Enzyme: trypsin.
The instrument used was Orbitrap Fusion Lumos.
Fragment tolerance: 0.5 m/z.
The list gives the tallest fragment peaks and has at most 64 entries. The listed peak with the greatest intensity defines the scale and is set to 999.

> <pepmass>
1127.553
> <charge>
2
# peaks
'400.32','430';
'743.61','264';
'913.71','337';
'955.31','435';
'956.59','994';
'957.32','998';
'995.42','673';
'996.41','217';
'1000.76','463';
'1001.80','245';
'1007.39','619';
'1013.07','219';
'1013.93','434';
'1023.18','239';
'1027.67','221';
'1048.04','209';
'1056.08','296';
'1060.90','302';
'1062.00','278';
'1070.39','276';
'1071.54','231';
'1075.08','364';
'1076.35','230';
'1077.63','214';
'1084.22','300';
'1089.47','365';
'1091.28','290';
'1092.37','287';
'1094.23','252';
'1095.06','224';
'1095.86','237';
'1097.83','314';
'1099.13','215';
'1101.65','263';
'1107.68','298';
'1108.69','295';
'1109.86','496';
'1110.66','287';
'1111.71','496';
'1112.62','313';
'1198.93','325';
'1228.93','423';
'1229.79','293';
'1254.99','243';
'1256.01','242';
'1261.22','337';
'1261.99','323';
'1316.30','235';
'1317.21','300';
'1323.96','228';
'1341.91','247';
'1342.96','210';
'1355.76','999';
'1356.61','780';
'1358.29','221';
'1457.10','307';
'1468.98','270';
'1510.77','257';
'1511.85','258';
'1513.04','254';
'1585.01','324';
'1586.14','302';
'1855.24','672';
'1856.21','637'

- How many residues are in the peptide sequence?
  A total of 21 residues.

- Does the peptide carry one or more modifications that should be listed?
  No, none to report.

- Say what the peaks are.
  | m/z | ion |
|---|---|
| 400.32 | y3 |
| 743.61 | y6 |
| 1000.76 | y9 |
| 1228.93 | y11 |
| 1457.10 | y13 |
| 1585.01 | y14 |
| 956.59 | y17^2 |
| 1070.39 | y20^2 |
| 1254.99 | b12 |
| 1855.24 | b18 |
| 1107.68 | b11-H2O |
| 913.71 | y8 or b9 |
| 1323.96 | b13-H2O or y12-H2O |
| 1341.91 | y12 or b13 |
| 1001.80 | y9 M+1 |
| 1229.79 | y11 M+1 |
| 1256.01 | b12 M+1 |
| 1586.14 | y14 M+1 |
| 1856.21 | b18 M+1 |

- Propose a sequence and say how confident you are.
  DGGLPMVQDLVESGIDEVPQR (high, 99%)